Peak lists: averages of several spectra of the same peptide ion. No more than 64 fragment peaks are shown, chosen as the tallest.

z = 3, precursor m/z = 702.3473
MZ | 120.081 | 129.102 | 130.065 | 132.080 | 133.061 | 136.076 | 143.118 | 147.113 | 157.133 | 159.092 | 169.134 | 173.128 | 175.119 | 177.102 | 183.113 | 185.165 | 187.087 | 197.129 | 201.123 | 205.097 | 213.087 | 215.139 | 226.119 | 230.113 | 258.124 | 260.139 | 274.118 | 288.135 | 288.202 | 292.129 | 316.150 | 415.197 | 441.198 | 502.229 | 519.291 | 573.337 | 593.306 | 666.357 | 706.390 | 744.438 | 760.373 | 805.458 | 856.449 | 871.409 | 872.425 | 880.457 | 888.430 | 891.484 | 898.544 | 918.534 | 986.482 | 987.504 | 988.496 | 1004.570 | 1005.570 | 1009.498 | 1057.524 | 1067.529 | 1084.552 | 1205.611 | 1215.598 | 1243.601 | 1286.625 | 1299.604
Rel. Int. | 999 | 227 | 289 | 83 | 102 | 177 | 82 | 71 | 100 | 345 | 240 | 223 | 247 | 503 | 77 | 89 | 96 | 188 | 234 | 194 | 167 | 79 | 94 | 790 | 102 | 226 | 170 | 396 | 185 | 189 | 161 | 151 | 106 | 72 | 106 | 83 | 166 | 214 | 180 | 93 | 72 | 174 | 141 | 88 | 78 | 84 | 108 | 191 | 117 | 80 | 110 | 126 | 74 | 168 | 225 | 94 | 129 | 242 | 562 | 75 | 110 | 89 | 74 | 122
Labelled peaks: 133.061 is y1 +N, 230.113 is y2 +P, 760.373 is y6, 888.430 is y7 +Q, 987.504 is y8 +V, 1084.552 is y9 +P, 1215.598 is y10 +M, 1286.625 is y11 +A, 205.097 is b2 +GF, 292.129 is b3 +S, 213.087 is y2-17, 871.409 is y7-17, 1067.529 is y9-17, 187.087 is b2-18, 274.118 is b3-18, 502.229 is b5-18, 872.425 is b8-18, 177.102 is a2, 169.134 is internal PV-28, 173.128 is internal SI-28, 183.113 is internal SI-18, 197.129 is internal PV, 201.123 is internal SI, 258.124 is internal WA, 316.150 is internal SID, 415.197 is internal DLW, 120.081 is imm(F), 136.076 is imm(Y), 159.092 is imm(W), 988.496 is y8 iso1
Sequence: GFSIDLWAMPVQRPYNPN, 0.99
Explained intensity: 58% | Backbone bonds with an ion: 10 of 17 | From protein: Dipeptide-binding protein (dppA, P23847) | Residues: 371-388 | Taxon: Escherichia coli

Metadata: Species of origin: Escherichia coli. The data were collected using HCD fragmentation.